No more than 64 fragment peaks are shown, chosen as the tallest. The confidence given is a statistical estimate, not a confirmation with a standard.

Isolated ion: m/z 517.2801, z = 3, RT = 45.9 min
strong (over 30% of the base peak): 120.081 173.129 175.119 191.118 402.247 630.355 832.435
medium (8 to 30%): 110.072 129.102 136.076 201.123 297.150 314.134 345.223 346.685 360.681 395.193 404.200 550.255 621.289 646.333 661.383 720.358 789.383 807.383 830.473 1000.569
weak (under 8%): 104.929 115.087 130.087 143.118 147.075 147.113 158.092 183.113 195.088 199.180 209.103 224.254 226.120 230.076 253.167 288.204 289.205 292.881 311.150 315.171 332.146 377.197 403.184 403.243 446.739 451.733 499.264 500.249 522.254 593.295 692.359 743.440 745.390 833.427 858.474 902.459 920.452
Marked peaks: {"175.119": "y_1 +R", "288.204": "y_2 +L", "345.223": "y_3 +G", "402.247": "y_4 +G", "630.355": "y_6 +LD", "743.440": "y_7 +L", "830.473": "y_8 +S", "1000.569": "y_10 +AV", "550.255": "b_5", "621.289": "b_6 +A", "311.150": "b_6++", "720.358": "b_7 +V", "360.681": "b_7++", "807.383": "b_8 +S", "404.200": "b_8++", "158.092": "y_1-NH3", "499.264": "y_5-H2O", "500.249": "y_5-NH3", "789.383": "b_8-H2O", "395.193": "b_8-H2O++", "902.459": "b_9-H2O", "451.733": "b_9-H2O++", "191.118": "a_2", "522.254": "a_5", "593.295": "a_6", "692.359": "a_7", "173.129": "internal SL-CO", "183.113": "internal SL-H2O", "195.088": "internal GH", "201.123": "internal SL", "209.103": "internal HA", "230.076": "internal DGG", "332.146": "internal GHH", "403.184": "internal GHHA", "110.072": "Imm-H", "120.081": "Imm-F"}
Rank 1: AFGHHAVSLLDGGLR (very strong)
Modifications: none
Error: +1.5 ppm
Bonds covered: 9 of 14
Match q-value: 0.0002
Observed mass: 1548.818 Da

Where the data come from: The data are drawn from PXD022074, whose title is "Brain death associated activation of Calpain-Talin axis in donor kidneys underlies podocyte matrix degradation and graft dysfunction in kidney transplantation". Species: Homo sapiens. Recorded for this sample: run type: fraction series; material: kidney cortex biopsy, pooled; fraction: gel slice 17. Enzyme: trypsin. Mass spectrometer used: Q Exactive HF.